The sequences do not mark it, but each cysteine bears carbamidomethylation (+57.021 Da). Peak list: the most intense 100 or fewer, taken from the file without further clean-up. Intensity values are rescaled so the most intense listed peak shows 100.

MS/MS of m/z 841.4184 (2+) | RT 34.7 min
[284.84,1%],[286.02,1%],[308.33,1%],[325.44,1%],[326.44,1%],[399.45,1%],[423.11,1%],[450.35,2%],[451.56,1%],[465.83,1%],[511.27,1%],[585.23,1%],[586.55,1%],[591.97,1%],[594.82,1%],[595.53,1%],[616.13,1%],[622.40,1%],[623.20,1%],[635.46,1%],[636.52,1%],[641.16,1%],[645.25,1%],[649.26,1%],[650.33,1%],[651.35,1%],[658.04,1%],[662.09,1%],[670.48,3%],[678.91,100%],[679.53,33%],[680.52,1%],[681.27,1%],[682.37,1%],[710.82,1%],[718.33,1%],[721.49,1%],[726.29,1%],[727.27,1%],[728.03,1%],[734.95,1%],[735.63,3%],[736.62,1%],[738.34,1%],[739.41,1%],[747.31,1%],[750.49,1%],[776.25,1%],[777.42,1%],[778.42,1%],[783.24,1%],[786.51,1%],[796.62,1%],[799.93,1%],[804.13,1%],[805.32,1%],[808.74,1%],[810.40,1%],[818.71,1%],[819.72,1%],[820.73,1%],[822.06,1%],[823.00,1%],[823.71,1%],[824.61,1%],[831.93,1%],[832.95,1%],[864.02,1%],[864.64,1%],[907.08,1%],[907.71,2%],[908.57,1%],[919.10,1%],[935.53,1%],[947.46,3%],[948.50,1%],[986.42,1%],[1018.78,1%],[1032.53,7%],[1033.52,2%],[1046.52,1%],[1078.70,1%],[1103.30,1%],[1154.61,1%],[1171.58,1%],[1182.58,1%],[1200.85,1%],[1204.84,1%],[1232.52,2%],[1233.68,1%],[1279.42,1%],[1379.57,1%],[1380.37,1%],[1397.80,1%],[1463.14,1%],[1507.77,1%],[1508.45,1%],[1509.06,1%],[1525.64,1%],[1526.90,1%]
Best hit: [-17.0265]-QVDPARPAEVGEFQR
Confidence: 90%
Alternatives: none
PTMs: cyclisation to pyroglutamate on the N-terminus
Formula: C73H112N22O24
Calculated monoisotopic mass: 1680.8220 Da
Intensity explained: 62%
Bonds covered: 4 of 14
Measured neutral mass: 1680.822 Da
Residues whose order the peaks leave open: Q1-D3, P4-R6, P7-E9, V10-E12, F13-R15
Annotation: y3 at 450.35; y12++ at 678.91; y6 at 735.63; y6 13C at 736.62; b9 at 947.46; b9 13C at 948.50; y9 at 1032.53; y9 13C at 1033.52

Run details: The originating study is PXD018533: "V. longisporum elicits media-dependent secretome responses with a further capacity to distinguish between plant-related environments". This one is from Verticillium longisporum. Experimental condition: strain: Vl43; material: culture supernatant (exoproteome); medium: simulated xylem medium; time: 4 days in test medium after 4 days pre-culture. Enzymatic digestion was performed using trypsin. Instrument: LTQ Orbitrap Velos (fragmentation by CID). Fragments were measured at unit resolution, so match them within 0.5 m/z.